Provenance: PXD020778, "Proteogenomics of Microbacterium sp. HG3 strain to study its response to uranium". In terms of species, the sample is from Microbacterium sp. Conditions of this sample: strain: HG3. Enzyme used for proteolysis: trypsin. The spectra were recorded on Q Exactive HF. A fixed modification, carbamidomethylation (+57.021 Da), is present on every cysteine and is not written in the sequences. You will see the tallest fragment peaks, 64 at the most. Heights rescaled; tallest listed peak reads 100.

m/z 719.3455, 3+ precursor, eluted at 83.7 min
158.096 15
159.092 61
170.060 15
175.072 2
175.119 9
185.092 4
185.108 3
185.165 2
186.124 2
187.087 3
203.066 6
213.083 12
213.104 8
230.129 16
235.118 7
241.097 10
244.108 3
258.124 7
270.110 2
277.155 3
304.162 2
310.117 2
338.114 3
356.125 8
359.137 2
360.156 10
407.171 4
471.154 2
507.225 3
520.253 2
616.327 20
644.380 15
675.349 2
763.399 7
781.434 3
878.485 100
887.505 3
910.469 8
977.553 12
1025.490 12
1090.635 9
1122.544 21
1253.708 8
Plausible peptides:
  WADDGDGWYLVPHGEIVAR (confidence 90%)
Calculated mass: 2155.0123 Da
Precursor mass error: +1.1 ppm
Observed mass: 2155.015 Da
Order not shown by the fragments: W1-A2, D3-W8, G14-A18
Fragment matches: y8 (878.485) | Imm-W (159.092) | a2 (230.129) | y6 (644.380) | y9 (977.553) | y1 (175.119) | y10 (1090.635) | y11 (1253.708) | internal-PH (235.118) | b2 (258.124) | internal-GWY (407.171) | y7 (781.434) | internal-GW (244.108) | internal-YL (277.155) | internal-DGW (359.137) | internal-GWYL (520.253)
Further peaks fit a co-eluting peptide: SDIPDFFPGDTVK (2+), giving b2 (203.066) | y6 (616.327) | y7 (763.399) | y8 (910.469) | y9 (1025.490) | y10 (1122.544)